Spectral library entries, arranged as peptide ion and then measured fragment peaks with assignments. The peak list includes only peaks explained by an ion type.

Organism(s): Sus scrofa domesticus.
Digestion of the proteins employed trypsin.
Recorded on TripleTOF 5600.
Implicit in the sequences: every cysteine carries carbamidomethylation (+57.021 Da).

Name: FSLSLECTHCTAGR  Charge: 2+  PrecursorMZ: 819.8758
- (120.080, 35) imm. F
- (207.111, 28) a2
- (217.095, 21) b2-H2O
- (232.138, 24) y2
- (235.108, 38) b2
- (303.182, 25) y3
- (330.178, 58) b3-H2O
- (404.220, 31) y4
- (417.212, 35) b4-H2O
- (547.226, 18) y5-NH3
- (564.249, 28) y5
- (701.313, 73) y6
- (802.367, 28) y7
- (962.396, 100) y8
- (1091.429, 39) y9
- (1204.530, 28) y10
- (1291.561, 23) y11
Confidence: 0.90